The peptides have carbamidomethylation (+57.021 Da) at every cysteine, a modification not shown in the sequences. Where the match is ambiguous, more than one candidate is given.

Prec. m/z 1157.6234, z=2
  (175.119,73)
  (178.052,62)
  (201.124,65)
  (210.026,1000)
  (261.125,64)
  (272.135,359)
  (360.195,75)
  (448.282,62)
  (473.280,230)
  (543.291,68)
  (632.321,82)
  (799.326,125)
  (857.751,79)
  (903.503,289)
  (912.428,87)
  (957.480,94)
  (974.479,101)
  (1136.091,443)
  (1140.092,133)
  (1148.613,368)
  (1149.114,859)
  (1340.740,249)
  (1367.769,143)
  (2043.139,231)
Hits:
1. RDGVSASISTPSTGLLGLELQGR (low)
Precursor neutral mass: 2313.232 Da
Annotation: y1 at 175.119 | y3 at 360.195 | y4 at 473.280 | y13 at 1340.740 | y21 at 2043.139 | b2 at 272.135 | b10 at 974.479 | b10-NH3 at 957.480 | precursor-H2O++ at 1148.613 | precursor-NH3++ at 1149.114

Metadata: The sample comes from Salmo salar. Conditions of this sample: material: blood plasma. The proteins underwent trypsin digestion. Recorded on Q Exactive.